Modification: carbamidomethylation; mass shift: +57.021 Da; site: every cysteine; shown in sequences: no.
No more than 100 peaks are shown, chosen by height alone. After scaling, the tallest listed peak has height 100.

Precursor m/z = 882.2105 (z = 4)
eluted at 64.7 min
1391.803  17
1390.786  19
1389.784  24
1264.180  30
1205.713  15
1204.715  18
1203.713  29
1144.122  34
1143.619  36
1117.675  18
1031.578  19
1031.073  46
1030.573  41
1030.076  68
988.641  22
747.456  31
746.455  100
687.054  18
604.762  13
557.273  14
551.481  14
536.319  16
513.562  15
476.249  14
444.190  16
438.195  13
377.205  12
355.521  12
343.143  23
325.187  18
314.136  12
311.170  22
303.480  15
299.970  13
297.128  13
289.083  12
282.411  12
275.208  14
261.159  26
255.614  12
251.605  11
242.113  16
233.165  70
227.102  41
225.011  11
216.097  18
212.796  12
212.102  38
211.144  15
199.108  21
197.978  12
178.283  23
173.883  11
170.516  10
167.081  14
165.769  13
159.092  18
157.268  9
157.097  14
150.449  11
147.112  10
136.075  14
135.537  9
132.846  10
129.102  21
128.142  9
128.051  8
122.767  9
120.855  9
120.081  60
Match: FLNTLYTM[Oxidation]GPSPEPNMTILWSEKLPLNFKK [0.85]
Modified residues: oxidation on M8 | Chemical formula: C164H253N37O45S2 | Theoretical neutral mass: 3524.8088 Da | Cleavages seen: 9 of 29 | Source protein: Formate acetyltransferase 1 (pflB, P09373) | Location: 357-386
Assigned peaks: y1 at 147.112 | y2 at 275.208 | y4 at 536.319 | y6 at 746.455 | y10 at 1203.713 | y11 at 1389.784 | y17++ at 1030.076 | y17+++ at 687.054 | b2 at 261.159 | b4 at 476.249 | y1-H2O at 129.102 | a2 at 233.165 | int GPS at 242.113 | int SPE at 314.136 | int PLN at 325.187 | int PNM at 343.143 | int PEPN at 438.195 | int PNMT at 444.190 | int PNMTI at 557.273 | imm. F at 120.081 | imm. Y at 136.075 | imm. W at 159.092 | y6 isotope at 747.456 | y17++ isotope at 1030.573 | y17++ 2nd isotope at 1031.073 | y17++ 3rd isotope at 1031.578 | y10 isotope at 1204.715 | y10 2nd isotope at 1205.713 | y11 isotope at 1390.786

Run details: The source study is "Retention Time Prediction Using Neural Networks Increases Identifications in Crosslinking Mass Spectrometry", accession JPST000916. Taxon: Escherichia coli. Sample conditions: material: Fanconi anaemia monoubiquitin ligase complex; extract: SCX fractionation; fraction: SCX 16. The peptides come from proteins digested with trypsin. Measured on Q Exactive.